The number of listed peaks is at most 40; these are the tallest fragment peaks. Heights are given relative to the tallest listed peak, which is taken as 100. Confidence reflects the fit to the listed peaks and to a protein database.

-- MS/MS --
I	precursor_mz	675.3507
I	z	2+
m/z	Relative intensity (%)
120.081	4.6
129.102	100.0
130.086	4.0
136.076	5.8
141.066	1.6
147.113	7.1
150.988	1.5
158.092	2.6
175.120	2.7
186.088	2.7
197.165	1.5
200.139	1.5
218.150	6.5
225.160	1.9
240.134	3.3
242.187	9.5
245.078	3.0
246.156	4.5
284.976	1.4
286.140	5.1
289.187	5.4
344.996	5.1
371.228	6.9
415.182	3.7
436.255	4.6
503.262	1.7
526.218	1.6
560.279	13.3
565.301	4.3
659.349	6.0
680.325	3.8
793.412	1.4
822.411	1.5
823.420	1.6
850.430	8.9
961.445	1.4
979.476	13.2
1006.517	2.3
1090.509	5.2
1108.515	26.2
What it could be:
  IKQ(deam)EGLDEFAAK - very strong, 99%
Modified residues: deamidation on Q3
Elemental formula: C60H96N14O21
Share of listed intensity explained: 77%
Bond coverage: 10 of 11
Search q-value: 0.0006
Protein's organism: Synechococcus elongatus
Measured neutral mass: 1348.687 Da
Residues the ladder does not order: I1-K2
Peak identities:
| m/z | ion |
|---|---|
| 120.081 | immonium F |
| 129.102 | y1-H2O |
| 130.086 | y1-NH3 |
| 147.113 | y1 |
| 200.139 | y2-H2O |
| 218.150 | y2 |
| 225.160 | b2-NH3 |
| 242.187 | b2 |
| 286.140 | internal GLD |
| 289.187 | y3 |
| 371.228 | b3 |
| 415.182 | internal EGLD |
| 436.255 | y4 |
| 565.301 | y5 |
| 680.325 | y6 |
| 793.412 | y7 |
| 850.430 | y8 |
| 979.476 | y9 |
| 1090.509 | y10-H2O |
| 1108.515 | y10 |

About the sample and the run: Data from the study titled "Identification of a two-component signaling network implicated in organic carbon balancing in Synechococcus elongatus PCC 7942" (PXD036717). The sample comes from Synechococcus elongatus PCC 7942 = FACHB-805. APEX2 proximity labeling with biotin phenol and H2O2, streptavidin enrichment, SDS-PAGE, in-gel trypsin digestion; nanoLC C18 with Easy-nLC 1000, Q Exactive, top-15 DDA with HCD. Recorded for this sample: strain: PCC 7942; material: cells; genotype: sucrose export strain (CscB-SPS); extract: streptavidin-enriched biotinylated proteins; comparison: ManS-APEX2 bait versus parent strain without fusion. Proteolytic enzyme: trypsin. MS/MS acquired on Q Exactive. The peak lists were processed by MaxQuant, which moves fragments of known charge to their 1+ m/z.